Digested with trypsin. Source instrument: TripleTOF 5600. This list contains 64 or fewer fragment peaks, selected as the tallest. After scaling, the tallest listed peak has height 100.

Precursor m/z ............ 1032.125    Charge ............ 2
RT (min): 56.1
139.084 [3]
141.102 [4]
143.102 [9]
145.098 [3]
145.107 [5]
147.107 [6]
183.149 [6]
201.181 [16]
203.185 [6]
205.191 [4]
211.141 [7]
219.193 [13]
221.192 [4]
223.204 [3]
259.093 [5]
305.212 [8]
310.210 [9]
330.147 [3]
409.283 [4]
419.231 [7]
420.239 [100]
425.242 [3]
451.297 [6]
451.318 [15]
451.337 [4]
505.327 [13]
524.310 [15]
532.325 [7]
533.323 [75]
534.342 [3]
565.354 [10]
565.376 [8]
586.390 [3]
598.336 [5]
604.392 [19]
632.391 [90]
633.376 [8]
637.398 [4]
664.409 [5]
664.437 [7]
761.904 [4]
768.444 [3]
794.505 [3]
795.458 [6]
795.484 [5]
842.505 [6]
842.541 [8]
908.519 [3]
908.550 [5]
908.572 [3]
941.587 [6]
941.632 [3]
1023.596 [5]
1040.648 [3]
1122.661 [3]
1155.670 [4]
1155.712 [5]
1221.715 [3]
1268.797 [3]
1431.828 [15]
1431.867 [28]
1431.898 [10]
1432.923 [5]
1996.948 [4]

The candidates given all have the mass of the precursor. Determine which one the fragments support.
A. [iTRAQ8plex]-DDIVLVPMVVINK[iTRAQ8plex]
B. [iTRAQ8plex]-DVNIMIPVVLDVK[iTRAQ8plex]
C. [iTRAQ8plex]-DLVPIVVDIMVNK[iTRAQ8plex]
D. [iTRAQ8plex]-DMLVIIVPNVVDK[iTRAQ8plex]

[iTRAQ8plex]-DLVPIVVDIMVNK[iTRAQ8plex] (C).

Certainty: 99%
Fragment assignments: 305.212 intact tag; 310.210 LVP internal; 409.283 VPIV internal; 420.239 b1+; 451.318 y1+; 505.327 a2+; 524.310 PIVVD internal; 533.323 b2+; 565.354 y2+; 604.392 a3+; 632.391 b3+; 664.437 y3+; 795.458 y4+; 842.541 b5+; 908.550 y5+; 941.587 b6+; 1023.596 y6+; 1040.648 b7+; 1122.661 y7+; 1155.712 b8+; 1221.715 y8+; 1268.797 b9+; 1431.867 y10+